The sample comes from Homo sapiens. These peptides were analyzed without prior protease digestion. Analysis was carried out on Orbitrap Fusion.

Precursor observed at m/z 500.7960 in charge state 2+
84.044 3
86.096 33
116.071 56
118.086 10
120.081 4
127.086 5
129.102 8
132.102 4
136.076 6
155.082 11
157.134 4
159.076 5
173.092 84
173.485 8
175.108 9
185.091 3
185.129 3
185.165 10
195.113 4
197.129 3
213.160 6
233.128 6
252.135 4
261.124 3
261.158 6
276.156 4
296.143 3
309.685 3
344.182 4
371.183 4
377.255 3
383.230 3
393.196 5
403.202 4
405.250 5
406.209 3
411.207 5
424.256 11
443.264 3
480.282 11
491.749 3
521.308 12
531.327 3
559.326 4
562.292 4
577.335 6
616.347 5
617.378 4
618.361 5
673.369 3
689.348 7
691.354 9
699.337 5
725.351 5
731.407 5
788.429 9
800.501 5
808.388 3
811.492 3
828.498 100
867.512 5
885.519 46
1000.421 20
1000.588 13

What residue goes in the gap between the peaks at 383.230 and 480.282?
gap=97.052; residue=proline (P); residue mass=97.053

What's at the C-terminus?
Proline (P)

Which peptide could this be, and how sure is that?
VLGPGPPPLGP, firm, 99%

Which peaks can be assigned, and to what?
b9+ 828.50; y2+ 173.09; y1+ 116.07; b10+ 885.52; imm L/I 86.10; parent+ 1000.59; b6+ 521.31; y5+ 480.28; b5+ 424.26; y2-H2O+ 155.08; a2+ 185.17; y9+ 788.43; y6+ 577.34; b2+ 213.16; b7+ 618.36; a9+ 800.50; b10-H2O+ 867.51; internal-PPPL 405.25; y8+ 731.41; internal-PGP 252.14; internal-PP 195.11; internal-PGPPPL 559.33; y4+ 383.23

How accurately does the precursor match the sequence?
That is an error of +2.1 ppm, since the calculated m/z is 500.7949.

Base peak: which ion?
At m/z 828.498: b9+, corresponding to the first 9 residues (VLGPGPPPL), charge 1+.

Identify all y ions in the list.
y1, y2, y4, y5, y6, y8 and y9.

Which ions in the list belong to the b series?
b2, b5, b6, b7, b9 and b10.